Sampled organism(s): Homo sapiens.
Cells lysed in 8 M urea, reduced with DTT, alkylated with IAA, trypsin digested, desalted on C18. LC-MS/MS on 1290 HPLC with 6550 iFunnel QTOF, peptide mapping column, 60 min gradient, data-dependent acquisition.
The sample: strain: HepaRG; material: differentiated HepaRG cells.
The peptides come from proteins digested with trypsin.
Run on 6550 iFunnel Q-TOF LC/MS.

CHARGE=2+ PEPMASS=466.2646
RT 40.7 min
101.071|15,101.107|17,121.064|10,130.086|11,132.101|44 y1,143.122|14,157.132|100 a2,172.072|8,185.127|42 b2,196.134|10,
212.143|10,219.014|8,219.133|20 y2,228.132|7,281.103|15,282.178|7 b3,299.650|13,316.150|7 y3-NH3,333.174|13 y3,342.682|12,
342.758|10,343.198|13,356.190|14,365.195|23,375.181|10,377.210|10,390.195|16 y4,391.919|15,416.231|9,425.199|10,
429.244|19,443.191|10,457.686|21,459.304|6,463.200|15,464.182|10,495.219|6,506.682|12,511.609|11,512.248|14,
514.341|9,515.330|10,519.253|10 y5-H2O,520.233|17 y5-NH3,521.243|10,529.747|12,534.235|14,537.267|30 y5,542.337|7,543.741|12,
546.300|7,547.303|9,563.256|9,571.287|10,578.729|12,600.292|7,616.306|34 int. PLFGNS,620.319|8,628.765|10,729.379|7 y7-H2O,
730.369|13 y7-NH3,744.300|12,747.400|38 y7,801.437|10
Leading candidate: AIPLFGNSL
Certainty: 99%
PTMs: none; Molecular formula: C44H70N10O12; Calculated mass: 930.5175 Da; Precursor error: -3.0 ppm; Bonds covered: 7 of 8; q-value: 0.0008; Protein's organism: Homo sapiens; Precursor neutral mass: 930.515 Da; Specificity: one end was not made by the enzyme; Residues the ladder does not order: A1-I2